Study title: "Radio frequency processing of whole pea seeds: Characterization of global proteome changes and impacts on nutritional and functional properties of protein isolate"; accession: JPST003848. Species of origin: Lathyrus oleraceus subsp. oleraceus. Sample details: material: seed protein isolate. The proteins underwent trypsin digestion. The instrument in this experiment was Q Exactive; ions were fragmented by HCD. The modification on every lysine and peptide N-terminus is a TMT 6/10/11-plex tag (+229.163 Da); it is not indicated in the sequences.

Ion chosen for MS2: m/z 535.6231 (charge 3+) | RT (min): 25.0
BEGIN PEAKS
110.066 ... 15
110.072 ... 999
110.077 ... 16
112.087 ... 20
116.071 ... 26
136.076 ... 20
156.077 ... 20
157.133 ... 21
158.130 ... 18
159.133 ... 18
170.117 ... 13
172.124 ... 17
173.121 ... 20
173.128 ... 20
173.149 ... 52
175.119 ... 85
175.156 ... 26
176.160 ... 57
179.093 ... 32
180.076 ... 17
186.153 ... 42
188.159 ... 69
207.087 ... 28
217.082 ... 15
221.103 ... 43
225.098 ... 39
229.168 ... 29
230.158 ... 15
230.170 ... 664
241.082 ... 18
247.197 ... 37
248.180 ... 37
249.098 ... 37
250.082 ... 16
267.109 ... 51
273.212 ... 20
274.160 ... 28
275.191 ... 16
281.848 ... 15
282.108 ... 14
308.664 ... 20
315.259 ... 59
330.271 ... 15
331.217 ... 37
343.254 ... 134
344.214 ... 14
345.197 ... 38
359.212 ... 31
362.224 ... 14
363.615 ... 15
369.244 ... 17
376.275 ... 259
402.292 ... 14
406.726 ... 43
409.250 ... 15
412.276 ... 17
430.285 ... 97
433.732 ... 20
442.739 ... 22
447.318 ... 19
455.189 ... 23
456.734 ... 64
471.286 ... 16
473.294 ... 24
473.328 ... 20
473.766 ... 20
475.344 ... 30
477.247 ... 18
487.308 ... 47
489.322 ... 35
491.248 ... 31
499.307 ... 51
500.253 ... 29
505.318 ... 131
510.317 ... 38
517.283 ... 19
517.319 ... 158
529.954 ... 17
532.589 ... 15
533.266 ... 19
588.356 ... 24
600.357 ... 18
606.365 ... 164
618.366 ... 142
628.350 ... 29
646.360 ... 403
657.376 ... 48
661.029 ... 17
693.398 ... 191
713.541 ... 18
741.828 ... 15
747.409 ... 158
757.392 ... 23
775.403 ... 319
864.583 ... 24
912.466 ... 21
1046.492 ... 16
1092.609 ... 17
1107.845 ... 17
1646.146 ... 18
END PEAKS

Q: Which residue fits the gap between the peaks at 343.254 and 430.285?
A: The residue matching the gap of 87.031 is serine (S), residue mass 87.032.

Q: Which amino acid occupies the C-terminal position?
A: That is lysine (K).

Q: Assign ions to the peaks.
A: y1 at 376.28, y2 at 505.32, y3 at 606.37, y4 at 693.40, b1 at 343.25, b2 at 430.29, b3 at 517.32, b4 at 646.36, b5 at 775.40, b6 at 912.47, b6++ at 456.73, b7++ at 500.25, y2-H2O at 487.31, y3-H2O at 588.36, y5-H2O++ at 406.73, b2-H2O at 412.28, b3-H2O at 499.31, b4-H2O at 628.35, b5-H2O at 757.39, b7-H2O++ at 491.25, a1 at 315.26, a2 at 402.29, a3 at 489.32, a4 at 618.37, a5 at 747.41, HS-H2O internal at 207.09, SE internal at 217.08, HS internal at 225.10, EH-H2O internal at 249.10, EH internal at 267.11, EHST internal at 455.19, imm(H) at 110.07, intact tag at 230.17

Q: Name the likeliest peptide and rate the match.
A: LSSEEHSTEK
ID confidence: very strong, 99%

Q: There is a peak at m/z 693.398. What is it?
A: The ion y4 accounts for m/z 693.398: the last 4 residues (STEK), charge 1+.

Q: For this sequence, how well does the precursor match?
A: +1.0 ppm, based on a calculated m/z of 535.6226.

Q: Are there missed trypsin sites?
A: Zero missed sites.

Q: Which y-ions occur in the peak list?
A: y1, y2, y3 and y4.